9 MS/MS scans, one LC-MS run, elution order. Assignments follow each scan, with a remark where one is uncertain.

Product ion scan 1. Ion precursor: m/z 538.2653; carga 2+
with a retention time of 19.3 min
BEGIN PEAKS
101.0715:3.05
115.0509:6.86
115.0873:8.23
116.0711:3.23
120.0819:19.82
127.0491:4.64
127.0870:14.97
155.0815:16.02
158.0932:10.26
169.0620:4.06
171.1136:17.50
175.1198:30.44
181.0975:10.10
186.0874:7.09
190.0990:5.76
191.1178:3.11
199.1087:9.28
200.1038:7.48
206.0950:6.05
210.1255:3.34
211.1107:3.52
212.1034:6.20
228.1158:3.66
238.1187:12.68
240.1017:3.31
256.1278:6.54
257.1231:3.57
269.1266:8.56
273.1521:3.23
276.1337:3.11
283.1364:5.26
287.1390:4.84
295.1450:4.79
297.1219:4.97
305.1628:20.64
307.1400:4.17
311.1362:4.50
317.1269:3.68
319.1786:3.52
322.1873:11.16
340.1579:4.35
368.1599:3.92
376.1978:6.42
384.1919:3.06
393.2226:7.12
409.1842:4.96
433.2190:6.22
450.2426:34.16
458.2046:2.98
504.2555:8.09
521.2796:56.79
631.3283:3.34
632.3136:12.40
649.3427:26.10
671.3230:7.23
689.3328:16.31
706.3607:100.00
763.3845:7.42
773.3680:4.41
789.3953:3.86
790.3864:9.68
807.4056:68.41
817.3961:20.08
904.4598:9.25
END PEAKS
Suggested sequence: GGGPTGQAGAFR
ID confidence: firm, 99%
Alternative assignments: none found
Formula: C45H70N16O15
Peak annotations:
BEGIN PEAKS
101.0715:3.05 immonium Q
115.0509:6.86 b2+
115.0873:8.23 ?
116.0711:3.23 ?
120.0819:19.82 immonium F
127.0491:4.64 ?
127.0870:14.97 int GP-CO
155.0815:16.02 int GP
158.0932:10.26 y1-NH3+
169.0620:4.06 ?
171.1136:17.50 int PT-CO
175.1198:30.44 y1+
181.0975:10.10 int PT-H2O
186.0874:7.09 int GQ
190.0990:5.76 ?
191.1178:3.11 ?
199.1087:9.28 int PT
200.1038:7.48 int QA
206.0950:6.05 ?
210.1255:3.34 ?
211.1107:3.52 ?
212.1034:6.20 int GGP
228.1158:3.66 ?
238.1187:12.68 int GPT-H2O
240.1017:3.31 ?
256.1278:6.54 int GPT
257.1231:3.57 int GQA
269.1266:8.56 b4+
273.1521:3.23 ?
276.1337:3.11 int GAF
283.1364:5.26 ?
287.1390:4.84 ?
295.1450:4.79 ?
297.1219:4.97 ?
305.1628:20.64 y2-NH3+
307.1400:4.17 ?
311.1362:4.50 ?
317.1269:3.68 ?
319.1786:3.52 ?
322.1873:11.16 y2+
340.1579:4.35 ?
368.1599:3.92 ?
376.1978:6.42 y3-NH3+
384.1919:3.06 ?
393.2226:7.12 y3+
409.1842:4.96 b6-H2O+
433.2190:6.22 y4-NH3+
450.2426:34.16 y4+
458.2046:2.98 ?
504.2555:8.09 y5-NH3+
521.2796:56.79 y5+
631.3283:3.34 ?
632.3136:12.40 y6-NH3+
649.3427:26.10 y6+
671.3230:7.23 ?
689.3328:16.31 y7-NH3+
706.3607:100.00 y7+
763.3845:7.42 ?
773.3680:4.41 ?
789.3953:3.86 y8-H2O+
790.3864:9.68 y8-NH3+
807.4056:68.41 y8+
817.3961:20.08 ?
904.4598:9.25 y9+
END PEAKS

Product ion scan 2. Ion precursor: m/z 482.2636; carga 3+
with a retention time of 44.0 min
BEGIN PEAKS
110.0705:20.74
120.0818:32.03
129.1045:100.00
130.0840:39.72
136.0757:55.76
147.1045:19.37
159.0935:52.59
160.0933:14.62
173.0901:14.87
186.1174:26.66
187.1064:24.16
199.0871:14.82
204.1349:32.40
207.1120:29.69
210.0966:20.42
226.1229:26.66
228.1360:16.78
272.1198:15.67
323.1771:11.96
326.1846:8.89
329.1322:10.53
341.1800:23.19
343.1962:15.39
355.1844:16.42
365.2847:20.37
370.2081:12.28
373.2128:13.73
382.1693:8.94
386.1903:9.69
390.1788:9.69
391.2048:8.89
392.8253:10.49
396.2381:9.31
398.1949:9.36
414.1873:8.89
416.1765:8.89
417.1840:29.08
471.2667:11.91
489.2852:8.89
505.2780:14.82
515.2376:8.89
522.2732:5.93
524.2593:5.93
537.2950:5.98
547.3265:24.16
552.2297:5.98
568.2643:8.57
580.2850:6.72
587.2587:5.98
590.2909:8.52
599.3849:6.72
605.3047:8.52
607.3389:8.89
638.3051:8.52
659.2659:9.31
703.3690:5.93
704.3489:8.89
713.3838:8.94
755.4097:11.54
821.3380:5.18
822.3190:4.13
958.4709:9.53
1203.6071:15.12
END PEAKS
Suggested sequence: DKGDVVKVDVWGK
ID confidence: good, 90%
Alternative assignments: none found
Formula: C65H105N17O20
Peak annotations:
BEGIN PEAKS
110.0705:20.74 ?
120.0818:32.03 ?
129.1045:100.00 ?
130.0840:39.72 y1-NH3+
136.0757:55.76 ?
147.1045:19.37 ?
159.0935:52.59 immonium W
160.0933:14.62 ?
173.0901:14.87 ?
186.1174:26.66 ?
187.1064:24.16 y2-NH3+
199.0871:14.82 ?
204.1349:32.40 y2+
207.1120:29.69 ?
210.0966:20.42 ?
226.1229:26.66 b2-H2O+
228.1360:16.78 ?
272.1198:15.67 ?
323.1771:11.96 ?
326.1846:8.89 ?
329.1322:10.53 ?
341.1800:23.19 ?
343.1962:15.39 int KVD
355.1844:16.42 ?
365.2847:20.37 ?
370.2081:12.28 ?
373.2128:13.73 ?
382.1693:8.94 ?
386.1903:9.69 ?
390.1788:9.69 ?
391.2048:8.89 ?
392.8253:10.49 ?
396.2381:9.31 ?
398.1949:9.36 ?
414.1873:8.89 ?
416.1765:8.89 b4+
417.1840:29.08 ?
471.2667:11.91 y4-H2O+
489.2852:8.89 y4+
505.2780:14.82 ?
515.2376:8.89 b5+
522.2732:5.93 ?
524.2593:5.93 ?
537.2950:5.98 ?
547.3265:24.16 ?
552.2297:5.98 ?
568.2643:8.57 ?
580.2850:6.72 ?
587.2587:5.98 ?
590.2909:8.52 ?
599.3849:6.72 ?
605.3047:8.52 ?
607.3389:8.89 ?
638.3051:8.52 ?
659.2659:9.31 ?
703.3690:5.93 y6+
704.3489:8.89 ?
713.3838:8.94 ?
755.4097:11.54 ?
821.3380:5.18 ?
822.3190:4.13 ?
958.4709:9.53 ?
1203.6071:15.12 ?
END PEAKS

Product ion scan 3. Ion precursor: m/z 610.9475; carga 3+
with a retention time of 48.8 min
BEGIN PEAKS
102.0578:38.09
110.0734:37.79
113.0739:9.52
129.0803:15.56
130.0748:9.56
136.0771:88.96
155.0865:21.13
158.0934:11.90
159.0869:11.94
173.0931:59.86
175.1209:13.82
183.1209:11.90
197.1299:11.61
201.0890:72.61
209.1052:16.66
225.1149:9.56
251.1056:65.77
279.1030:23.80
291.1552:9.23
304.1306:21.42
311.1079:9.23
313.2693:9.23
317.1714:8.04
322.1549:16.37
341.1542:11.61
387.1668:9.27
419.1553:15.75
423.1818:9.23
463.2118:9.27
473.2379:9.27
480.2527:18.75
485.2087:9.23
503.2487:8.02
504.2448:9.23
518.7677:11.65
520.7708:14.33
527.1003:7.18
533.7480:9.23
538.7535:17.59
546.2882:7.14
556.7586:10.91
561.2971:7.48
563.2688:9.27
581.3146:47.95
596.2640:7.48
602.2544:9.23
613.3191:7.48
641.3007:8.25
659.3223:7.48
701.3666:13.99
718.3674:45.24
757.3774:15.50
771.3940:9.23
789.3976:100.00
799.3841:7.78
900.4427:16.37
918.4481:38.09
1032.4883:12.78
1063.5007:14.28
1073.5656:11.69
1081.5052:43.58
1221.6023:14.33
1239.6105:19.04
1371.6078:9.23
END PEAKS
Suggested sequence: AEIDYGTYEAHTTFGR
ID confidence: firm, 99%
Alternative assignments: none found
Formula: C81H115N21O28
Peak annotations:
BEGIN PEAKS
102.0578:38.09 ?
110.0734:37.79 immonium H
113.0739:9.52 ?
129.0803:15.56 ?
130.0748:9.56 ?
136.0771:88.96 immonium Y
155.0865:21.13 ?
158.0934:11.90 y1-NH3+
159.0869:11.94 ?
173.0931:59.86 a2+
175.1209:13.82 y1+
183.1209:11.90 ?
197.1299:11.61 ?
201.0890:72.61 b2+
209.1052:16.66 int AH
225.1149:9.56 ?
251.1056:65.77 ?
279.1030:23.80 ?
291.1552:9.23 y5++
304.1306:21.42 ?
311.1079:9.23 ?
313.2693:9.23 ?
317.1714:8.04 ?
322.1549:16.37 ?
341.1542:11.61 ?
387.1668:9.27 ?
419.1553:15.75 ?
423.1818:9.23 ?
463.2118:9.27 ?
473.2379:9.27 ?
480.2527:18.75 y4+
485.2087:9.23 int YGTY
503.2487:8.02 ?
504.2448:9.23 ?
518.7677:11.65 ?
520.7708:14.33 ?
527.1003:7.18 ?
533.7480:9.23 ?
538.7535:17.59 ?
546.2882:7.14 ?
556.7586:10.91 ?
561.2971:7.48 ?
563.2688:9.27 ?
581.3146:47.95 y5+
596.2640:7.48 ?
602.2544:9.23 ?
613.3191:7.48 ?
641.3007:8.25 ?
659.3223:7.48 ?
701.3666:13.99 ?
718.3674:45.24 y6+
757.3774:15.50 ?
771.3940:9.23 y7-H2O+
789.3976:100.00 y7+
799.3841:7.78 ?
900.4427:16.37 y8-H2O+
918.4481:38.09 y8+
1032.4883:12.78 ?
1063.5007:14.28 y9-H2O+
1073.5656:11.69 ?
1081.5052:43.58 y9+
1221.6023:14.33 ?
1239.6105:19.04 ?
1371.6078:9.23 ?
END PEAKS

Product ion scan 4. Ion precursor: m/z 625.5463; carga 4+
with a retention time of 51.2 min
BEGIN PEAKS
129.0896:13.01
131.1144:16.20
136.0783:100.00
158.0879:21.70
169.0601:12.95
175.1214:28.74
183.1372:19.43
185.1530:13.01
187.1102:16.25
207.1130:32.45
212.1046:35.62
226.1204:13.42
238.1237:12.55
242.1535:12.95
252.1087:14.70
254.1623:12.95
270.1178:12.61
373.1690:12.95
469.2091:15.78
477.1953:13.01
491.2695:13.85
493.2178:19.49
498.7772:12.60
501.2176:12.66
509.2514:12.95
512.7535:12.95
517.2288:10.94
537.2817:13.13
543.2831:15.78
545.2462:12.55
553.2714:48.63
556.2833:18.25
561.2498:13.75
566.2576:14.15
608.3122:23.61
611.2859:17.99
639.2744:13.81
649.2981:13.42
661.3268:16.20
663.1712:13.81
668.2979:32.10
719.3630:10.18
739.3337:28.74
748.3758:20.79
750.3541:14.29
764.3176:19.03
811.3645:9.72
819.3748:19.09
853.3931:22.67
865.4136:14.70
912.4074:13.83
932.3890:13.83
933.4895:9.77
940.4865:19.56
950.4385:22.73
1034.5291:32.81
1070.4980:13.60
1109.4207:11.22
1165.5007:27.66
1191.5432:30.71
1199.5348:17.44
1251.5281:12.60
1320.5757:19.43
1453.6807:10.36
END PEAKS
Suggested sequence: LQEWNHNQDATIVPNADYTGGR
ID confidence: good, 90%
Alternative assignments: none found
Formula: C107H159N33O37
Peak annotations:
BEGIN PEAKS
129.0896:13.01 ?
131.1144:16.20 ?
136.0783:100.00 immonium Y
158.0879:21.70 ?
169.0601:12.95 ?
175.1214:28.74 y1+
183.1372:19.43 ?
185.1530:13.01 ?
187.1102:16.25 ?
207.1130:32.45 ?
212.1046:35.62 ?
226.1204:13.42 ?
238.1237:12.55 ?
242.1535:12.95 b2+
252.1087:14.70 ?
254.1623:12.95 ?
270.1178:12.61 ?
373.1690:12.95 ?
469.2091:15.78 ?
477.1953:13.01 ?
491.2695:13.85 ?
493.2178:19.49 ?
498.7772:12.60 ?
501.2176:12.66 ?
509.2514:12.95 ?
512.7535:12.95 ?
517.2288:10.94 b8-NH3++
537.2817:13.13 ?
543.2831:15.78 ?
545.2462:12.55 ?
553.2714:48.63 y5+
556.2833:18.25 ?
561.2498:13.75 ?
566.2576:14.15 ?
608.3122:23.61 ?
611.2859:17.99 ?
639.2744:13.81 ?
649.2981:13.42 ?
661.3268:16.20 ?
663.1712:13.81 ?
668.2979:32.10 y6+
719.3630:10.18 ?
739.3337:28.74 y7+
748.3758:20.79 ?
750.3541:14.29 ?
764.3176:19.03 ?
811.3645:9.72 ?
819.3748:19.09 ?
853.3931:22.67 y8+
865.4136:14.70 ?
912.4074:13.83 ?
932.3890:13.83 ?
933.4895:9.77 ?
940.4865:19.56 ?
950.4385:22.73 y9+
1034.5291:32.81 ?
1070.4980:13.60 ?
1109.4207:11.22 ?
1165.5007:27.66 b9+
1191.5432:30.71 ?
1199.5348:17.44 ?
1251.5281:12.60 ?
1320.5757:19.43 b11-NH3+
1453.6807:10.36 ?
END PEAKS

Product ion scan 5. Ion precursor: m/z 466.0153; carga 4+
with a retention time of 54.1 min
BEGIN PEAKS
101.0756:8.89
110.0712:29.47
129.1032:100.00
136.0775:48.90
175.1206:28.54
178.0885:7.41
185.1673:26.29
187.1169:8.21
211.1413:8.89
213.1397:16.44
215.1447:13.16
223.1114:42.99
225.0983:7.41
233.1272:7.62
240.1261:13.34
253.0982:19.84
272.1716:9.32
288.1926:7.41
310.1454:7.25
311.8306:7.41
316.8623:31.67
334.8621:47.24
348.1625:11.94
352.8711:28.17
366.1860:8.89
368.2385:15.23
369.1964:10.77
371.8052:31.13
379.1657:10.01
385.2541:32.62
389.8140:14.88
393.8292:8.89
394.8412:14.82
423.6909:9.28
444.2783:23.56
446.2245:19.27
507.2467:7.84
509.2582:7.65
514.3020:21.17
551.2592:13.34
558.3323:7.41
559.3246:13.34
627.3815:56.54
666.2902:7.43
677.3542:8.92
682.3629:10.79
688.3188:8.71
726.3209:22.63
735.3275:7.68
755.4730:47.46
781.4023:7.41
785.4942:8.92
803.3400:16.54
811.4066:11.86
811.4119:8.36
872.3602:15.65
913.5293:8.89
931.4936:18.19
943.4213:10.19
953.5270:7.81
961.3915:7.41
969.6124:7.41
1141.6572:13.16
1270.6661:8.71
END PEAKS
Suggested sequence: LVSYKEGDTLKIEPLR
ID confidence: good, 90%
Alternative assignments: none found
Formula: C84H141N21O26
Peak annotations:
BEGIN PEAKS
101.0756:8.89 ?
110.0712:29.47 ?
129.1032:100.00 ?
136.0775:48.90 immonium Y
175.1206:28.54 y1+
178.0885:7.41 ?
185.1673:26.29 a2+
187.1169:8.21 ?
211.1413:8.89 ?
213.1397:16.44 ?
215.1447:13.16 ?
223.1114:42.99 ?
225.0983:7.41 ?
233.1272:7.62 ?
240.1261:13.34 ?
253.0982:19.84 ?
272.1716:9.32 ?
288.1926:7.41 ?
310.1454:7.25 ?
311.8306:7.41 ?
316.8623:31.67 ?
334.8621:47.24 ?
348.1625:11.94 ?
352.8711:28.17 ?
366.1860:8.89 ?
368.2385:15.23 ?
369.1964:10.77 ?
371.8052:31.13 ?
379.1657:10.01 ?
385.2541:32.62 y3+
389.8140:14.88 ?
393.8292:8.89 ?
394.8412:14.82 ?
423.6909:9.28 ?
444.2783:23.56 ?
446.2245:19.27 ?
507.2467:7.84 ?
509.2582:7.65 ?
514.3020:21.17 y4+
551.2592:13.34 ?
558.3323:7.41 ?
559.3246:13.34 ?
627.3815:56.54 y5+
666.2902:7.43 ?
677.3542:8.92 ?
682.3629:10.79 ?
688.3188:8.71 ?
726.3209:22.63 ?
735.3275:7.68 ?
755.4730:47.46 y6+
781.4023:7.41 ?
785.4942:8.92 ?
803.3400:16.54 ?
811.4066:11.86 ?
811.4119:8.36 ?
872.3602:15.65 ?
913.5293:8.89 ?
931.4936:18.19 ?
943.4213:10.19 ?
953.5270:7.81 ?
961.3915:7.41 ?
969.6124:7.41 y8+
1141.6572:13.16 y10+
1270.6661:8.71 ?
END PEAKS

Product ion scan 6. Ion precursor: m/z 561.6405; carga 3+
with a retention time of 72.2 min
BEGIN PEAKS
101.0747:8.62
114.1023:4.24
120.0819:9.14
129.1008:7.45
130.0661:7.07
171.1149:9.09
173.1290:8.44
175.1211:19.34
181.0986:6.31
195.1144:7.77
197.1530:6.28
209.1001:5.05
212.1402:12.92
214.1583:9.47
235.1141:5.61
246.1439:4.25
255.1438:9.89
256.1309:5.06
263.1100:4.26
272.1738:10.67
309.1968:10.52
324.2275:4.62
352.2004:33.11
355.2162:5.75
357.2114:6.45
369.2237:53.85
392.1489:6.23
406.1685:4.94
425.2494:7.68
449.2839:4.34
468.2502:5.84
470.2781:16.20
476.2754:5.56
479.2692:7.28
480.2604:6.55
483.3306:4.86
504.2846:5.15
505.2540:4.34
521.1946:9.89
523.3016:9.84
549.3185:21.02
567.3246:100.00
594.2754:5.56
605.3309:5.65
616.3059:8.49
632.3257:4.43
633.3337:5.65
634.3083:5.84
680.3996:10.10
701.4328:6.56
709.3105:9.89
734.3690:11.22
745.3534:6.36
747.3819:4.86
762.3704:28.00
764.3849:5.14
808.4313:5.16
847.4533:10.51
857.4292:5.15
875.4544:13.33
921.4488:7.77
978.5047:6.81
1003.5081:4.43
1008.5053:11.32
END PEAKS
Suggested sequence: KLDFEEIQIPTPPR
ID confidence: firm, 99%
Alternative assignments: none found
Formula: C77H123N19O23
Peak annotations:
BEGIN PEAKS
101.0747:8.62 ?
114.1023:4.24 ?
120.0819:9.14 immonium F
129.1008:7.45 ?
130.0661:7.07 ?
171.1149:9.09 ?
173.1290:8.44 ?
175.1211:19.34 y1+
181.0986:6.31 ?
195.1144:7.77 int PP
197.1530:6.28 ?
209.1001:5.05 ?
212.1402:12.92 ?
214.1583:9.47 ?
235.1141:5.61 ?
246.1439:4.25 ?
255.1438:9.89 y2-NH3+
256.1309:5.06 ?
263.1100:4.26 ?
272.1738:10.67 y2+
309.1968:10.52 ?
324.2275:4.62 ?
352.2004:33.11 y3-NH3+
355.2162:5.75 ?
357.2114:6.45 b3+
369.2237:53.85 y3+
392.1489:6.23 int DFE
406.1685:4.94 ?
425.2494:7.68 ?
449.2839:4.34 ?
468.2502:5.84 ?
470.2781:16.20 y4+
476.2754:5.56 ?
479.2692:7.28 ?
480.2604:6.55 ?
483.3306:4.86 ?
504.2846:5.15 b4+
505.2540:4.34 ?
521.1946:9.89 ?
523.3016:9.84 ?
549.3185:21.02 y5-H2O+
567.3246:100.00 y5+
594.2754:5.56 ?
605.3309:5.65 a5+
616.3059:8.49 b5-NH3+
632.3257:4.43 ?
633.3337:5.65 b5+
634.3083:5.84 ?
680.3996:10.10 y6+
701.4328:6.56 ?
709.3105:9.89 ?
734.3690:11.22 ?
745.3534:6.36 b6-NH3+
747.3819:4.86 ?
762.3704:28.00 b6+
764.3849:5.14 ?
808.4313:5.16 ?
847.4533:10.51 ?
857.4292:5.15 b7-H2O+
875.4544:13.33 b7+
921.4488:7.77 ?
978.5047:6.81 ?
1003.5081:4.43 b8+
1008.5053:11.32 ?
END PEAKS

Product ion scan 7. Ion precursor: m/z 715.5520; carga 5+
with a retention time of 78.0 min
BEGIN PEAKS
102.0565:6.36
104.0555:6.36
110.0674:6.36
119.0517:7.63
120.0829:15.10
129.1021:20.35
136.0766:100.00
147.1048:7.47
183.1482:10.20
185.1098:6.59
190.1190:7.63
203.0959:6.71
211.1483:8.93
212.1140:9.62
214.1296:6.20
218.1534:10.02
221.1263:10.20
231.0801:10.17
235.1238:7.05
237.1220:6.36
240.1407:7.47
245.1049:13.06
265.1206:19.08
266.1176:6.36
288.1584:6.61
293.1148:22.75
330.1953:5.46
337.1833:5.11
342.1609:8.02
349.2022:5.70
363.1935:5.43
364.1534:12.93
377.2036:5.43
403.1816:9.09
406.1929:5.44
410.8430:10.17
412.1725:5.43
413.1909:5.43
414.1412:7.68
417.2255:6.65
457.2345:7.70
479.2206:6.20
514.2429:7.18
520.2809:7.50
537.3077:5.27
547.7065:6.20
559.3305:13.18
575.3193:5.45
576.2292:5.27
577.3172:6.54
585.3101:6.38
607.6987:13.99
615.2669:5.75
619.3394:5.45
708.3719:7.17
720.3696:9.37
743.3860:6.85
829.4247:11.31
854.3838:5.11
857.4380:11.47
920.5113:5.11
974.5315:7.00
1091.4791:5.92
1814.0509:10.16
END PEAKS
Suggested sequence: YEALKDHPLFQGMTYADDEATFTEKLPLMAK
ID confidence: tentative, 60%
Alternative assignments: none found
Peak annotations:
BEGIN PEAKS
102.0565:6.36 immonium E
104.0555:6.36 immonium M
110.0674:6.36 ?
119.0517:7.63 ?
120.0829:15.10 immonium F
129.1021:20.35 y1-H2O+
136.0766:100.00 immonium Y
147.1048:7.47 ?
183.1482:10.20 ?
185.1098:6.59 ?
190.1190:7.63 ?
203.0959:6.71 ?
211.1483:8.93 ?
212.1140:9.62 ?
214.1296:6.20 ?
218.1534:10.02 y2+
221.1263:10.20 ?
231.0801:10.17 ?
235.1238:7.05 ?
237.1220:6.36 ?
240.1407:7.47 ?
245.1049:13.06 ?
265.1206:19.08 a2+
266.1176:6.36 ?
288.1584:6.61 ?
293.1148:22.75 b2+
330.1953:5.46 ?
337.1833:5.11 ?
342.1609:8.02 ?
349.2022:5.70 ?
363.1935:5.43 ?
364.1534:12.93 b3+
377.2036:5.43 ?
403.1816:9.09 ?
406.1929:5.44 ?
410.8430:10.17 ?
412.1725:5.43 ?
413.1909:5.43 ?
414.1412:7.68 ?
417.2255:6.65 ?
457.2345:7.70 ?
479.2206:6.20 int TFTE
514.2429:7.18 ?
520.2809:7.50 ?
537.3077:5.27 ?
547.7065:6.20 ?
559.3305:13.18 y5+
575.3193:5.45 ?
576.2292:5.27 ?
577.3172:6.54 ?
585.3101:6.38 ?
607.6987:13.99 ?
615.2669:5.75 ?
619.3394:5.45 ?
708.3719:7.17 ?
720.3696:9.37 b6+
743.3860:6.85 ?
829.4247:11.31 a7+
854.3838:5.11 ?
857.4380:11.47 b7+
920.5113:5.11 ?
974.5315:7.00 ?
1091.4791:5.92 ?
1814.0509:10.16 ?
END PEAKS

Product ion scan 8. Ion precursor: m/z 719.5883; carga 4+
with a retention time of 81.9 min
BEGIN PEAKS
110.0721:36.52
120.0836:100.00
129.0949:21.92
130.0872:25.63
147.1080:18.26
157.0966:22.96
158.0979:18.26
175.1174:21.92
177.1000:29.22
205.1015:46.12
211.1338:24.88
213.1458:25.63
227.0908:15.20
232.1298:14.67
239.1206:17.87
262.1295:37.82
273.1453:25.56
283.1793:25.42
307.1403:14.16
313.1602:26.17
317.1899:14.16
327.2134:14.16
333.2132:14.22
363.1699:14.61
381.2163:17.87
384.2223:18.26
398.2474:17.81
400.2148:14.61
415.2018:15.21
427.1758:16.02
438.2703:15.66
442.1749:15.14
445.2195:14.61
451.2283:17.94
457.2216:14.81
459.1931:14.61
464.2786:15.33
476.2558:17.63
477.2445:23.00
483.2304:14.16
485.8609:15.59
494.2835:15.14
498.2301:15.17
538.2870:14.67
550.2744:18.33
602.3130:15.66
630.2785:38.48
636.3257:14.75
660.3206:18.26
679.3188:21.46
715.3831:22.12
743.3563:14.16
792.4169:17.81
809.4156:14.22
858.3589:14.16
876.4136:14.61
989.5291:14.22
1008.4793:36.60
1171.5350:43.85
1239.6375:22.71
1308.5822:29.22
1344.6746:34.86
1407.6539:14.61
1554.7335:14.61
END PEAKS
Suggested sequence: GFGFIAPSDGSADVFVHYSEIEGNGFR
ID confidence: good, 90%
Alternative assignments: none found
Formula: C131H183N33O41
Peak annotations:
BEGIN PEAKS
110.0721:36.52 immonium H
120.0836:100.00 immonium F
129.0949:21.92 ?
130.0872:25.63 ?
147.1080:18.26 ?
157.0966:22.96 ?
158.0979:18.26 ?
175.1174:21.92 y1+
177.1000:29.22 a2+
205.1015:46.12 ?
211.1338:24.88 ?
213.1458:25.63 ?
227.0908:15.20 ?
232.1298:14.67 ?
239.1206:17.87 ?
262.1295:37.82 ?
273.1453:25.56 ?
283.1793:25.42 ?
307.1403:14.16 ?
313.1602:26.17 ?
317.1899:14.16 ?
327.2134:14.16 ?
333.2132:14.22 ?
363.1699:14.61 ?
381.2163:17.87 ?
384.2223:18.26 ?
398.2474:17.81 ?
400.2148:14.61 ?
415.2018:15.21 ?
427.1758:16.02 ?
438.2703:15.66 ?
442.1749:15.14 ?
445.2195:14.61 ?
451.2283:17.94 ?
457.2216:14.81 ?
459.1931:14.61 ?
464.2786:15.33 ?
476.2558:17.63 ?
477.2445:23.00 ?
483.2304:14.16 ?
485.8609:15.59 ?
494.2835:15.14 ?
498.2301:15.17 ?
538.2870:14.67 ?
550.2744:18.33 y5+
602.3130:15.66 ?
630.2785:38.48 ?
636.3257:14.75 ?
660.3206:18.26 ?
679.3188:21.46 y6+
715.3831:22.12 ?
743.3563:14.16 ?
792.4169:17.81 ?
809.4156:14.22 ?
858.3589:14.16 ?
876.4136:14.61 y15-NH3++
989.5291:14.22 ?
1008.4793:36.60 y9+
1171.5350:43.85 y10+
1239.6375:22.71 ?
1308.5822:29.22 y11+
1344.6746:34.86 ?
1407.6539:14.61 y12+
1554.7335:14.61 y13+
END PEAKS

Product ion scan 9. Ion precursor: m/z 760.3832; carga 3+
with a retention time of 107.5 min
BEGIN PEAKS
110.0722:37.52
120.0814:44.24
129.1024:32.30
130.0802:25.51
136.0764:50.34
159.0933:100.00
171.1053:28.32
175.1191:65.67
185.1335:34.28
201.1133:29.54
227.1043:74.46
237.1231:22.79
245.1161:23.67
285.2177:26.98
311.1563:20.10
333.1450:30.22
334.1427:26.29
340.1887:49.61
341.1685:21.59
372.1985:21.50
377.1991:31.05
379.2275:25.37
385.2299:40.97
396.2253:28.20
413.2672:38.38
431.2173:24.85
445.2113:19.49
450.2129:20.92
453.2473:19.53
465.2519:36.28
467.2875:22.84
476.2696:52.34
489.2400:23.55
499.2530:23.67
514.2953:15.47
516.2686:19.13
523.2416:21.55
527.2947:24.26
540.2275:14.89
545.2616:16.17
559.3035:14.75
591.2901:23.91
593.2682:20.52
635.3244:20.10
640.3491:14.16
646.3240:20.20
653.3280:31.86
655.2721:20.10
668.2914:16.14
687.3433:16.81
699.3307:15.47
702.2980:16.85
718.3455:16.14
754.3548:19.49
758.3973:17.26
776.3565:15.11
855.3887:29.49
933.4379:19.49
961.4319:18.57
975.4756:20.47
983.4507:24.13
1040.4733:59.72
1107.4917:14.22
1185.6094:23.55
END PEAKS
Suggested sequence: LTPELLSVEAWGGATYDVAMR
ID confidence: good, 90%
Alternative assignments: none found
Formula: C102H159N25O32S
Peak annotations:
BEGIN PEAKS
110.0722:37.52 ?
120.0814:44.24 ?
129.1024:32.30 ?
130.0802:25.51 ?
136.0764:50.34 immonium Y
159.0933:100.00 immonium W
171.1053:28.32 ?
175.1191:65.67 y1+
185.1335:34.28 ?
201.1133:29.54 ?
227.1043:74.46 ?
237.1231:22.79 ?
245.1161:23.67 ?
285.2177:26.98 ?
311.1563:20.10 ?
333.1450:30.22 ?
334.1427:26.29 ?
340.1887:49.61 int PEL
341.1685:21.59 ?
372.1985:21.50 ?
377.1991:31.05 y3+
379.2275:25.37 ?
385.2299:40.97 ?
396.2253:28.20 ?
413.2672:38.38 ?
431.2173:24.85 ?
445.2113:19.49 ?
450.2129:20.92 ?
453.2473:19.53 ?
465.2519:36.28 ?
467.2875:22.84 ?
476.2696:52.34 y4+
489.2400:23.55 ?
499.2530:23.67 ?
514.2953:15.47 ?
516.2686:19.13 ?
523.2416:21.55 ?
527.2947:24.26 ?
540.2275:14.89 ?
545.2616:16.17 ?
559.3035:14.75 ?
591.2901:23.91 y5+
593.2682:20.52 ?
635.3244:20.10 ?
640.3491:14.16 ?
646.3240:20.20 ?
653.3280:31.86 ?
655.2721:20.10 ?
668.2914:16.14 ?
687.3433:16.81 ?
699.3307:15.47 ?
702.2980:16.85 ?
718.3455:16.14 ?
754.3548:19.49 y6+
758.3973:17.26 ?
776.3565:15.11 ?
855.3887:29.49 y7+
933.4379:19.49 ?
961.4319:18.57 ?
975.4756:20.47 y18-H2O++
983.4507:24.13 y9+
1040.4733:59.72 y10+
1107.4917:14.22 ?
1185.6094:23.55 ?
END PEAKS

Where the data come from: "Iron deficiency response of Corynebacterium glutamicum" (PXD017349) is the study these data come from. This sample is of Corynebacterium glutamicum ATCC 13032 origin. The study examines how the soil bacterium Corynebacterium glutamicum adjusts its proteome to iron limitation during growth in glucose minimal medium. Wild-type cells were grown with regular (36 µM) or low (1 µM) iron in biological triplicates, with technical replicates, and harvested in late exponential phase. They were analysed by shotgun nanoLC-MS/MS and SWATH-MS quantification. Sample conditions: strain: ATCC 13032; genotype: wild type; material: cells; medium: glucose minimal medium; time: late exponential phase; treatment: regular iron; dose: 36 µM iron. Cleaved with trypsin. Instrument = TripleTOF 6600.